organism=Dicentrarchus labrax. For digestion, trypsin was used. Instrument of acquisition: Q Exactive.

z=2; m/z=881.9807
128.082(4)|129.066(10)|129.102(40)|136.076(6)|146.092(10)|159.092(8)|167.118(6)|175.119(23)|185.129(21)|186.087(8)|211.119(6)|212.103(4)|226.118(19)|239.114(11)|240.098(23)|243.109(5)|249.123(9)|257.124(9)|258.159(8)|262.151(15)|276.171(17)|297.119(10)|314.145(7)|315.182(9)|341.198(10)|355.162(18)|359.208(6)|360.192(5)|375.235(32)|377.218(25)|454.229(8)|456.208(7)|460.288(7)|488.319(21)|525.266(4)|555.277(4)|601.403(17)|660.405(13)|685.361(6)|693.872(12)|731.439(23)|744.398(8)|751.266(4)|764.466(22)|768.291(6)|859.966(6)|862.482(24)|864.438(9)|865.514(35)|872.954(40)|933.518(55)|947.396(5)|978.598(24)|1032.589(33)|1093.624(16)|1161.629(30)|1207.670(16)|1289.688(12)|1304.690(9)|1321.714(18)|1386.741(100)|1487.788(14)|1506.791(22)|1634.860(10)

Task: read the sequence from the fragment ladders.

The precursor ion (m/z 881.9807, charge 2+) has a neutral mass of 1761.947 Da.

y ions, from the C-terminus, starting at water plus a proton (19.018):
y1 175.119: +156.101 = R
y 460.288: +285.169 = residues left unassigned
y 660.405: +200.117 = maybe L/I + S, or T + V; order not shown
y 731.439: +71.034 = A
y 862.482: +131.043 = M
y 933.518: +71.036 = A
y 1032.589: +99.071 = V
y 1161.629: +129.040 = E
y 1289.688: +128.059 = Q
y 1386.741: +97.053 = P
y 1487.788: +101.047 = T
y 1634.860: +147.072 = F
Interval from the last y ion to the full peptide (MH+): 128.09 = K

The b ions, taken from the N-terminus, build up from a proton (1.007):
b2 276.171: +275.164 = maybe F + K; order not shown
b3 377.218: +101.047 = T

Partial sequence: KFTPQEVAMA[gap 200.117][gap 285.169]R.

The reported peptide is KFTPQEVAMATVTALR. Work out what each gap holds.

200.117 Da is TV, whose residues add up to 200.116.
285.169 Da is TAL, whose residues add up to 285.169.
The whole peptide comes to 1761.945 Da, against 1761.947 measured.

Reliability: confident, 99%
Peaks accounted for: 1386.741 y13+ | 933.518 y9+ | 1032.589 y10+ | 1161.629 y11+ | 377.218 b3+ | 862.482 y8+ | 731.439 y7+ | 175.119 y1+ | 185.129 internal-AL | 226.118 internal-PQ | 355.162 internal-PQE | 276.171 b2+ | 1487.788 y14+ | 660.405 y6+ | 1289.688 y12+ | 693.872 y13++ | 1634.860 y15+ | 249.123 internal-FT | 744.398 y14++ | 454.229 internal-PQEV | 258.159 b2-H2O+ | 456.208 internal-TPQE | 460.288 y4+ | 359.208 b3-H2O+ | 685.361 y13-NH3++ | 360.192 b3-NH3+ | 525.266 internal-PQEVA